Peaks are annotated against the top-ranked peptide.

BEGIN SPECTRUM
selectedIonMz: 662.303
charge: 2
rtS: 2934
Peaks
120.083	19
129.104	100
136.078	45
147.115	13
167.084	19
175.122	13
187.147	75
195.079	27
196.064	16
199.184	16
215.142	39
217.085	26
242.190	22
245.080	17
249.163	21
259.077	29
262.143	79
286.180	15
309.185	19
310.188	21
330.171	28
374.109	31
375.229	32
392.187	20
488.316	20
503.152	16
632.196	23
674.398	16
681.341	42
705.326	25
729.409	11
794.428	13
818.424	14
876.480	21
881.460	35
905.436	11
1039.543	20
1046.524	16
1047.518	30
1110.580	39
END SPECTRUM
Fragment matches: y2 +KD at 262.14, y3 +L at 375.23, y4 +L at 488.32, y5 +W at 674.40, y8 +DEE at 1047.52, b2-H2O at 259.08, b3-H2O at 374.11, b4-H2O at 503.15, b5-H2O at 632.20
Candidate: EM[Oxidation]DEEWLLKD
How sure: 99%
PTMs: oxidation on M2
Molecular formula: C57H86N12O22S
Calculated monoisotopic mass: 1322.5700 Da
Matched intensity: 25%
Cleavages seen: 5 of 9
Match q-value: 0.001
Protein's organism: Brochothrix thermosphacta
Precursor neutral mass: 1322.591 Da
Specificity: one end was not made by the enzyme

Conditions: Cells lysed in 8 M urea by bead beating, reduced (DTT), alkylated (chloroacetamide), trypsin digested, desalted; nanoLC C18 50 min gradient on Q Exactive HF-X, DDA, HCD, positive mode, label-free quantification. Conditions of this sample: material: bacterial cells; medium: meat simulation medium; time: exponential growth phase. Peptides were generated by digestion with trypsin. The mass spectrometer used was Q Exactive HF-X, with HCD as the fragmentation method.